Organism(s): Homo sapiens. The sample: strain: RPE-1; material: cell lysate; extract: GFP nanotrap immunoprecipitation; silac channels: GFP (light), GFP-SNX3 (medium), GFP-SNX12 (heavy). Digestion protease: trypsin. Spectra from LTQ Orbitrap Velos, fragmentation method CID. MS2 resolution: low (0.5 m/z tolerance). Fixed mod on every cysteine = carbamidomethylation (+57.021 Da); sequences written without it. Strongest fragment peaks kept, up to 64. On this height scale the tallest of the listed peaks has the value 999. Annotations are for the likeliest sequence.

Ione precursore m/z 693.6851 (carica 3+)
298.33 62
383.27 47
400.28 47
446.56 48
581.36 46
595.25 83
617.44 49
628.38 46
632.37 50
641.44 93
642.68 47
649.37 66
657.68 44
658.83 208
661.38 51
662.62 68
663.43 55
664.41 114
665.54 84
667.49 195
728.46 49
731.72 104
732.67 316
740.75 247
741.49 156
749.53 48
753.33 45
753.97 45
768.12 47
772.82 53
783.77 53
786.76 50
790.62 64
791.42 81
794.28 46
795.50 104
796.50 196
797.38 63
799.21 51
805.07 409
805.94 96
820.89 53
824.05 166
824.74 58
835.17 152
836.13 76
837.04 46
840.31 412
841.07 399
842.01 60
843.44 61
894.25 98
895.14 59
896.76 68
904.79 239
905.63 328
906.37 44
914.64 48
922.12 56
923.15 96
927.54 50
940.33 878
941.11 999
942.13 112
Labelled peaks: 298.33 y2; 400.28 b4; 628.38 y10^2; 740.75 y12^2; 805.07 y13^2; 840.31 y14^2; 904.79 y15^2; 940.33 y16^2
ID: AQAEAQQPTFDALR[Label:13C(6)15N(4)]DELR[Label:13C(6)15N(4)]
Confidence: 90%
Theoretical neutral mass: 2078.0296 Da
Intensity explained: 28%
Cleavages seen: 7 of 17
Protein: Plectin (PLEC, Q15149)
Observed mass: 2078.033 Da
Residues whose order the peaks leave open: A1-Q2, Q7-P8, T9-E16, L17-R18